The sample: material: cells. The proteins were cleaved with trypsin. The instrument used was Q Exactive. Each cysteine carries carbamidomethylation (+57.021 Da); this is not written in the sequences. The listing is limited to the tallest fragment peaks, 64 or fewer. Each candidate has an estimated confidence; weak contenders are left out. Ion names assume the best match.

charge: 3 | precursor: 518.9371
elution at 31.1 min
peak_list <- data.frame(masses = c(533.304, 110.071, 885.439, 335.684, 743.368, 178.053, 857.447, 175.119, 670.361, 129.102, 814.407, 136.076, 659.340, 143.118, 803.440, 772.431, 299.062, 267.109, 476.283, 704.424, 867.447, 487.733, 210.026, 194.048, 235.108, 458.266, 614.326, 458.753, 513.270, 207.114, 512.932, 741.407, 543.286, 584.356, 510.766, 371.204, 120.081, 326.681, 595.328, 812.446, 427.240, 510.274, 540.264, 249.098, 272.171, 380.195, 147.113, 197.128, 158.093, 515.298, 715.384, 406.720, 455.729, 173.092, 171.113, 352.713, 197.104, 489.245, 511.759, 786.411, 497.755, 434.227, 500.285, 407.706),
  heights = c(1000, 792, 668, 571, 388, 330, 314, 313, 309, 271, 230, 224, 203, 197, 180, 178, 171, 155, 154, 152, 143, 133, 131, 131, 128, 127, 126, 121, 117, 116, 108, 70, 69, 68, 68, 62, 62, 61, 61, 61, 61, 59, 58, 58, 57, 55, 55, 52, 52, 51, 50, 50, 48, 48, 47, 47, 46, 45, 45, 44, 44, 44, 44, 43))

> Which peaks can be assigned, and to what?
m/z 175.12: y1 +R
m/z 476.28: y4 +TVT
m/z 533.30: y5 +G
m/z 670.36: y6 +H
m/z 335.68: y6++
m/z 741.41: y7 +A
m/z 371.20: y7++
m/z 812.45: y8 +A
m/z 406.72: y8++
m/z 158.09: b3++ +GRT
m/z 543.29: b5 +VE
m/z 614.33: b6 +A
m/z 743.37: b7 +E
m/z 814.41: b8 +A
m/z 407.71: b8++
m/z 885.44: b9 +A
m/z 511.76: b10++ +H
m/z 540.26: b11++ +G
m/z 458.27: y4-H2O
m/z 515.30: y5-H2O
m/z 326.68: y6-H2O++
m/z 497.76: y10-H2O++
m/z 197.10: b2-NH3
m/z 786.41: a8
m/z 857.45: a9
m/z 512.93: prec-H2O+++
m/z 110.07: Imm-H
m/z 513.27: prec-H2O+++ isotope

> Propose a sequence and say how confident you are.
  GRTVEAEAAHGTVTR (99%)

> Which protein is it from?
Isocitrate dehydrogenase [NADP] (RAM_04255, A0A9R0U699), residues 300 to 314.